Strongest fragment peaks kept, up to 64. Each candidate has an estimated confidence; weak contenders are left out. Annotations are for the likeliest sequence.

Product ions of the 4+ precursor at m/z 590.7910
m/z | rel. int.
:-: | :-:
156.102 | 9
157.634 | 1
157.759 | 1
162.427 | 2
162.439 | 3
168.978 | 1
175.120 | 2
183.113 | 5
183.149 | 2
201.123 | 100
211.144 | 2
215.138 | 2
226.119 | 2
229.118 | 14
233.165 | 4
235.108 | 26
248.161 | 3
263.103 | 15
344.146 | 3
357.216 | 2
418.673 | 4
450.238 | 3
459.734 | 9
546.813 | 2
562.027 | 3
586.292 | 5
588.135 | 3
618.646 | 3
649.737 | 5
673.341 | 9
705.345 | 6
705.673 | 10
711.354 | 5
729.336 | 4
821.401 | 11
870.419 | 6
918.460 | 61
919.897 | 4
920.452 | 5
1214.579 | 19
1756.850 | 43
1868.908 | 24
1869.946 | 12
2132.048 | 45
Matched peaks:
internal PL-28	183.149
a2	201.123
internal PL	211.144
b2	229.118
internal DF-28	235.108
y2	248.161
internal DF	263.103
b3	344.146
y4	450.238
y8^2+	459.734
y15^3+	586.292
y18^3+	711.354
y7	821.401
y15-17^2+	870.419
y8	918.460
y15	1756.850
y16	1869.946
y18	2132.048
Candidate sequences:
- DIDFLSEKDHNKPLEEAMTK | strong, 90%
Mass error: -0.7 ppm
Explained intensity: 73%
Bond coverage: 8 of 19
Protein: Inosine-5'-monophosphate dehydrogenase (LOC113063234, A0A6P6LXS1)

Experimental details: The sample originates from Carassius carassius. Recorded for this sample: material: brain; extract: phosphopeptides (TiO2 enrichment). The digestion used trypsin. Acquisition was done on Q Exactive.